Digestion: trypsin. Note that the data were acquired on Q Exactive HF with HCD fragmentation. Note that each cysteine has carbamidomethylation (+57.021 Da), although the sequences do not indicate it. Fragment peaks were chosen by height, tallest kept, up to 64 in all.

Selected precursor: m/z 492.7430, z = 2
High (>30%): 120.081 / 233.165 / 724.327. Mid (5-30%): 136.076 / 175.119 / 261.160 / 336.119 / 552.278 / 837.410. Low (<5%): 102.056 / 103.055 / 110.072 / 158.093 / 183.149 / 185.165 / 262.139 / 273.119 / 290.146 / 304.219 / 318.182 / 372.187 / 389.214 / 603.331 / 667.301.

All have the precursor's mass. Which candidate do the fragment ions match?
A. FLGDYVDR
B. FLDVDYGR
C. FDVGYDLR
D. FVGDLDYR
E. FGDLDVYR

A
b and y ions that find a matching peak: 9 for A, 4 for B, 2 for C, 2 for D and 3 for E.

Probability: 99%
Explained peaks: 120.081 imm F, 136.076 imm Y, 158.093 y1-NH3, 175.119 y1, 233.165 a2, 261.160 b2, 273.119 y2-NH3, 290.146 y2, 318.182 b3, 336.119 GDY internal, 372.187 y3-NH3, 389.214 y3, 552.278 y4, 667.301 y5, 724.327 y6, 837.410 y7